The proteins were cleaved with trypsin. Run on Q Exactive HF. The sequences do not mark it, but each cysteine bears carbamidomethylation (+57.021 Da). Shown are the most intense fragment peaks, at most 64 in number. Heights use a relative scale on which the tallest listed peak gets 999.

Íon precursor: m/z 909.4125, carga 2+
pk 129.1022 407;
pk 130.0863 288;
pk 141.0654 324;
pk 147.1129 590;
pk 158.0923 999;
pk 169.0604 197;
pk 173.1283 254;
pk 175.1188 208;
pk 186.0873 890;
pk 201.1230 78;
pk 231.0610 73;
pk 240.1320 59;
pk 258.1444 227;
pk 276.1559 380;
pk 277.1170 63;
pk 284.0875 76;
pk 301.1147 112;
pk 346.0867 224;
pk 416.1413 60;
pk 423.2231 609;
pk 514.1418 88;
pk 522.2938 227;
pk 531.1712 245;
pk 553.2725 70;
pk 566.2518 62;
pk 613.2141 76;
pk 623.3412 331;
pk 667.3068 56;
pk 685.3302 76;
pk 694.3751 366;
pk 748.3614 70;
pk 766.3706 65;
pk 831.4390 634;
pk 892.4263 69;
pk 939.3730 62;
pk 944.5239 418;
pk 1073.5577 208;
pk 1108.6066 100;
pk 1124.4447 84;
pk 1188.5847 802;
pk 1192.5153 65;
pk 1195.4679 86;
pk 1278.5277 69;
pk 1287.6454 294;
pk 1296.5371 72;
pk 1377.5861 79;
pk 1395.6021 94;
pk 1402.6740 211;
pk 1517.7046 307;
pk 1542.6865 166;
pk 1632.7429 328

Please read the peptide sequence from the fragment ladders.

Taking the precursor at m/z 909.4125 with its charge of 2+, we get a neutral mass of 1816.810 Da.

Stepping through the y ions from the C-terminus, beginning from water plus a proton (19.018):
y1 147.1129: +128.0951 = K
y2 276.1559: +129.0430 = E
y3 423.2231: +147.0672 = F
y4 522.2938: +99.0707 = V
y5 623.3412: +101.0474 = T
y6 694.3751: +71.0339 = A
y7 831.4390: +137.0639 = H
y8 944.5239: +113.0849 = L/I
y9 1073.5577: +129.0338 = E
y10 1188.5847: +115.0270 = D
y11 1287.6454: +99.0607 = V
y12 1402.6740: +115.0286 = D
y13 1517.7046: +115.0306 = D
y14 1632.7429: +115.0383 = D
MH+ - last y ion: 185.07 = tentatively A + N, or G + Q, order unknown

b series read N-terminus first; origin at a proton (1.007):
b2 186.0873: +185.0800 = tentatively A + N, or G + Q, order unknown
b3 301.1147: +115.0274 = D
b4 416.1413: +115.0266 = D
b5 531.1712: +115.0299 = D
b? 1124.4447: +593.2735 = an unread stretch
b? 1195.4679: +71.0232 = A
b? 1395.6021: +200.1342 = tentatively L/I + S, or T + V, order unknown
b? 1542.6865: +147.0844 = F
Delta mass, final b ion to full peptide (MH+ minus water): 257.12 = tentatively A + W, or E + K, or E + Q, order unknown

Combined: [gap 185.0800]DDDVDELHATVFEK. These steps give only the mass of each gap. I and L are not distinguished.

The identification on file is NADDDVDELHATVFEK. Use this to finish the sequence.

The gap of 185.0800 is NA, calculated 185.080.
Its calculated mass is 1816.812 Da, and the precursor gives 1816.810.

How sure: 0.99
Matched peaks:
m/z 158.09: a2+
m/z 186.09: b2+
m/z 1188.58: y10+
m/z 831.44: y7+
m/z 423.22: y3+
m/z 147.11: y1+
m/z 944.52: y8+
m/z 129.10: y1-H2O+
m/z 276.16: y2+
m/z 694.38: y6+
m/z 623.34: y5+
m/z 1632.74: y14+
m/z 1517.70: y13+
m/z 1287.65: y11+
m/z 130.09: y1-NH3+
m/z 173.13: int(TV-CO)
m/z 531.17: b5+
m/z 258.14: y2-H2O+
m/z 522.29: y4+
m/z 346.09: int(DDD)
m/z 1402.67: y12+
m/z 1073.56: y9+
m/z 169.06: b2-NH3+
m/z 1542.69: b14+
m/z 301.11: b3+
m/z 1395.60: b13+
m/z 514.14: b5-NH3+
m/z 1195.47: b11+
m/z 1124.44: b10+
m/z 1377.59: b13-H2O+
m/z 201.12: int(TV)
m/z 284.09: b3-NH3+
m/z 613.21: b6-NH3+
m/z 231.06: int(DD)
m/z 1296.54: b12+
m/z 1278.53: b12-H2O+
m/z 277.12: int(FE)
m/z 416.14: b4+